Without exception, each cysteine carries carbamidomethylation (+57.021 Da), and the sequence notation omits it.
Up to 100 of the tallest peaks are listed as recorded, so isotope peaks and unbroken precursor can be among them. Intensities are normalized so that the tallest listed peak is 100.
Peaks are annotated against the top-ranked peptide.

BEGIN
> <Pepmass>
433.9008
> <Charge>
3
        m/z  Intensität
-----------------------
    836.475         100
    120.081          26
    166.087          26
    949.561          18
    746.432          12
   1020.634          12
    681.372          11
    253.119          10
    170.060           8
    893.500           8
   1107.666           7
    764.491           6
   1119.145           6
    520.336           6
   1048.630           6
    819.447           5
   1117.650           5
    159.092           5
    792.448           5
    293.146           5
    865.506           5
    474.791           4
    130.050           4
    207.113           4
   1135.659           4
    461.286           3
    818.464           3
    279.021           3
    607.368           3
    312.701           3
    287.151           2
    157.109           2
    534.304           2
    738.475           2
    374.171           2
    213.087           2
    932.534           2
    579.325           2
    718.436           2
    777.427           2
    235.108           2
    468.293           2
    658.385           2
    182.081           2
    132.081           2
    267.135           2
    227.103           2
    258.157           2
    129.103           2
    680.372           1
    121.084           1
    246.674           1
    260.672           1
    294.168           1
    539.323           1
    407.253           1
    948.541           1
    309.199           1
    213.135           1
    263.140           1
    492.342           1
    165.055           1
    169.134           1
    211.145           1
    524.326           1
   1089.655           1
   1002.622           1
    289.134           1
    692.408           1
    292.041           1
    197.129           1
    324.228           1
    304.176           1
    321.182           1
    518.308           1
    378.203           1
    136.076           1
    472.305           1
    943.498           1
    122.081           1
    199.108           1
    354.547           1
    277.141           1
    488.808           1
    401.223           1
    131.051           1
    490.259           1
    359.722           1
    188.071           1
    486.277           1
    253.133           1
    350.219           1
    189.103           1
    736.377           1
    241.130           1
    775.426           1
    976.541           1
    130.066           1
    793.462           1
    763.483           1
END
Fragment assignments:
mz,ion
120.081,imm F
121.084,imm F isotope
130.050,y1-NH3+
131.051,y1-NH3+ isotope
260.672,b4++
277.141,b2-NH3+
294.168,b2+
309.199,b5++
407.253,b3+
492.342,a4+
520.336,b4+
718.436,a6+
746.432,b6+
865.506,a7+
893.500,b7+
976.541,b8-CH4SO+
Proposed peptides:
  HRIIPEFM[Oxidation]IQ | 85%
Formula: C59H94N16O15S; Mass error: +0.0 ppm; Explained intensity: 18%; Observed mass: 1298.681 Da; Stretches of unproven order: H1-R2, M8-Q10

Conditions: Source organism: Caenorhabditis elegans. Experimental condition: strain: syp-4::ha(ie29); gfp::cosa-1(meIs8); genotype: HA-tagged SYP-4, GFP-tagged COSA-1; material: meiotic nuclei from germline; time: young adult (48 hours after L1); medium: peptone-enriched nematode growth medium with E. coli OP50; treatment: bait: anti-HA antibody (SYP-4::HA); extract: anti-HA immunoprecipitation, in-gel digestion. The protease here was chymotrypsin.